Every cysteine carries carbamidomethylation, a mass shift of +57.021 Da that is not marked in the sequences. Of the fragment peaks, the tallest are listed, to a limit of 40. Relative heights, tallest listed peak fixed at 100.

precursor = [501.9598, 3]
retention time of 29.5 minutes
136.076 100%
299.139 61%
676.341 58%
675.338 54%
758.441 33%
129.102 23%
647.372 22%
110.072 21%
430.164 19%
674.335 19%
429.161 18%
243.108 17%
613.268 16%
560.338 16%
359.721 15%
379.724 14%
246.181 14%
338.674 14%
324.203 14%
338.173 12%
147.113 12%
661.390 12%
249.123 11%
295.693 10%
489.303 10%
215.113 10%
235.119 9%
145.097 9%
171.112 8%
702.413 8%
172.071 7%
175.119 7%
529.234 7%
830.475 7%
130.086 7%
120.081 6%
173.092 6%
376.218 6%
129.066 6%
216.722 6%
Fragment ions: {"y1": 147.113, "y4": 376.218, "y5": 489.303, "y6": 560.338, "y7": 661.390, "y8": 758.441, "y8++": 379.724, "b2": 235.119, "y1-H2O": 129.102, "y1-NH3": 130.086, "immonium H": 110.072}
Candidate sequences:
- HPVK[+114.0429]VAPTALASAK | firm, 99%
Monoisotopic mass: 1502.8569 Da; Explained intensity: 22%; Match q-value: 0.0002; Observed mass: 1502.858 Da; Residues whose order the peaks leave open: H1-P2, V3-A6, A11-A13

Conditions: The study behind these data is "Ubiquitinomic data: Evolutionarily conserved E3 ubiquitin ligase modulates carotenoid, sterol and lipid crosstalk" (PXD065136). Sampled organism(s): Phaffia rhodozyma. Sample details: strain: CBS 6938; genotype: wild type; material: cells; time: 12 h culture; extract: K-ε-GG ubiquitin remnant peptide enrichment. Digestion: trypsin. Spectra from Q Exactive HF-X, fragmentation method HCD.